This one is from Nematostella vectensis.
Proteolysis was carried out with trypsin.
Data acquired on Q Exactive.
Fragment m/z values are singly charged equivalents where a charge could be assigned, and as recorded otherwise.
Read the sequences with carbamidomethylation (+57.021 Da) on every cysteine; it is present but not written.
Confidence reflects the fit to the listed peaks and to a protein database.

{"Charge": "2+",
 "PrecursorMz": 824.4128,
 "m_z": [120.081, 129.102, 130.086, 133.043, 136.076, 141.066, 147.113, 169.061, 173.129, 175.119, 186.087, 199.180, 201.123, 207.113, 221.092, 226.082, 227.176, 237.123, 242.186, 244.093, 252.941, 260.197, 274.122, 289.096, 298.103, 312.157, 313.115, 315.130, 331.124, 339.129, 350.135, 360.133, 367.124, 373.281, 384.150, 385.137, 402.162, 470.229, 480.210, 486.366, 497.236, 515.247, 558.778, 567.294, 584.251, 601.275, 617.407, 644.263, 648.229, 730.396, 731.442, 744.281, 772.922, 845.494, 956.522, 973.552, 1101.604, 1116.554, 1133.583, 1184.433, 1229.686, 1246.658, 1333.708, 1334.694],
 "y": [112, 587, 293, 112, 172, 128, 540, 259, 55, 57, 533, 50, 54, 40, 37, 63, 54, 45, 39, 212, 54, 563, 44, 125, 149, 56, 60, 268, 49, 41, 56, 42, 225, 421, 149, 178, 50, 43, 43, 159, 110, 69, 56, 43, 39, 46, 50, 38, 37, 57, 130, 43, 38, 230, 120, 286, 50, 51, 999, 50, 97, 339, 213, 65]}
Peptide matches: {"ANESLCQNNMIILK": 0.99}
Calculated monoisotopic mass: 1646.8120 Da; Precursor error: -0.6 ppm; Intensity explained: 82%; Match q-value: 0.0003; Organism: Nematostella vectensis; Precursor neutral mass: 1646.811 Da
Explained peaks: 129.102 = y1-H2O, 130.086 = y1-NH3, 133.043 = immonium C(cam), 147.113 = y1, 169.061 = b2-NH3, 173.129 = internal SL-CO, 186.087 = b2, 199.180 = internal II-CO, 201.123 = internal SL, 226.082 = internal NE-H2O, 227.176 = internal II, 242.186 = y2-H2O, 244.093 = internal NE, 260.197 = y2, 274.122 = internal LC, 289.096 = internal CQ, 298.103 = b3-NH3, 313.115 = internal NES-H2O, 315.130 = b3, 331.124 = internal NES, 360.133 = internal NNM, 373.281 = y3, 384.150 = b4-H2O, 385.137 = b4-NH3, 402.162 = b4, 486.366 = y4, 497.236 = b5-H2O, 515.247 = b5, 558.778 = y9-NH3 2+, 567.294 = y9 2+, 617.407 = y5, 731.442 = y6, 845.494 = y7, 956.522 = y8-NH3, 973.552 = y8, 1116.554 = y9-NH3, 1133.583 = y9, 1246.658 = y10, 1333.708 = y11